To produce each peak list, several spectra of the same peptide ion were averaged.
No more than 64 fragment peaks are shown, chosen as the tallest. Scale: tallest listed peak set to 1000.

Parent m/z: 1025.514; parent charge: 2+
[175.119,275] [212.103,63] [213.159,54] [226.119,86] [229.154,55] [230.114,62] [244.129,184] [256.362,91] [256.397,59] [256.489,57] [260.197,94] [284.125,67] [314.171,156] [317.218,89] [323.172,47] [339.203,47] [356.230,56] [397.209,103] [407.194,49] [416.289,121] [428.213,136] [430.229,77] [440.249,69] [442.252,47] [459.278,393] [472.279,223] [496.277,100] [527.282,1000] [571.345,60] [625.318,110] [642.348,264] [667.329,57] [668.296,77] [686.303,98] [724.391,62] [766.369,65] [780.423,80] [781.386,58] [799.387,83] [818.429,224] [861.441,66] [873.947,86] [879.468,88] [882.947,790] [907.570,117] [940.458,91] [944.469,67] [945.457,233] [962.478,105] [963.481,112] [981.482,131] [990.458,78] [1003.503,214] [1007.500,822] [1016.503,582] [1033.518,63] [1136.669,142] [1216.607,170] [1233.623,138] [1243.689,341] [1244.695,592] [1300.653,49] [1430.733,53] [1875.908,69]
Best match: IGDESTTITVAPFGSDQRR
Match confidence: 0.99
Other possibilities: none
Modified residues: none | Elemental formula: C86H140N26O32 | Backbone bonds with an ion: 9 of 18 | From protein: Regulator of sigma-E protease RseP (rseP, P0AEH1) | Location: 173-191 | Taxon: Escherichia coli | Residues the ladder does not order: I1-G2, S5-T6, T7-I8, T9-V10, P12-D16, Q17-R18
Assignments: 882.947 [y16^2+]; 1016.503 [precursor-H2O^2+]; 459.278 [y3]; 175.119 [y1]; 945.457 [y8-NH3]; 818.429 [y15^2+]; 1216.607 [y11-NH3]; 1233.623 [y11]; 963.481 [y8 M+1]; 962.478 [y8]; 686.303 [b7-H2O]; 940.458 [y17^2+]; 873.947 [y16-H2O^2+]; 799.387 [b8-H2O]; 1875.908 [b18]; 944.469 [y8-H2O]; 1033.518 [y9]; 724.391 [y13^2+]; 1430.733 [y13-NH3]; 442.252 [y3-NH3]

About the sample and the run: Sample organism: Escherichia coli. Which fragmentation method? HCD.